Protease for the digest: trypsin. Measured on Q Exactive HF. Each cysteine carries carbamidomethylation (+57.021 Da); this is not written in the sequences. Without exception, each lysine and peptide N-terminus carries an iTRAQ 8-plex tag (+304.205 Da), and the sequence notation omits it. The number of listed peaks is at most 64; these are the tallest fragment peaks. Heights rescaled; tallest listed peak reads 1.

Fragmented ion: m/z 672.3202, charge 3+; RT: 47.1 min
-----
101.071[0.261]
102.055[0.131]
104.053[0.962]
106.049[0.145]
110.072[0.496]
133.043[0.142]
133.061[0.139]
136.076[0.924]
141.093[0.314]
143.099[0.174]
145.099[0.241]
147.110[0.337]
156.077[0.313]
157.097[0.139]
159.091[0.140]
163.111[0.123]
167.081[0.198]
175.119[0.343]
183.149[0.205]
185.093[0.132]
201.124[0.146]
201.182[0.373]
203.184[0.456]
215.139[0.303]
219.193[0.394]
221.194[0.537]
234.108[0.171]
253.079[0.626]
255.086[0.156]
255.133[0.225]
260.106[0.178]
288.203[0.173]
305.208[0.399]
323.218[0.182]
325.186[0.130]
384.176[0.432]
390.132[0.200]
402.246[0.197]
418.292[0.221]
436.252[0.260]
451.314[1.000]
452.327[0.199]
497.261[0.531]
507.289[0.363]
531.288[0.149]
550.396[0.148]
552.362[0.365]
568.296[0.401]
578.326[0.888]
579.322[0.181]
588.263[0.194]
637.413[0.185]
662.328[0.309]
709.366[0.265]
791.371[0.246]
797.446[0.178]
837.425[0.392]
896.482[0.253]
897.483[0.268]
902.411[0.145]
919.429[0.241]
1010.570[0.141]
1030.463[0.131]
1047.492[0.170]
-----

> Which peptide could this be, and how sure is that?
{"MAAMQMQQEMENLR": 0.99}

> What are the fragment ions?
175.12 y1 | 288.20 y2 | 402.25 y3 | 531.29 y4 | 662.33 y5 | 791.37 y6 | 919.43 y7 | 1047.49 y8 | 436.25 b1 | 507.29 b2 | 578.33 b3 | 709.37 b4 | 837.43 b5 | 1030.46 y8-NH3 | 390.13 EME internal | 101.07 imm. Q | 102.06 imm. E | 104.05 imm. M

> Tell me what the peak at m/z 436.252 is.
The peak at m/z 436.252 is assigned to b1, which represents the first residue (M), charge 1+.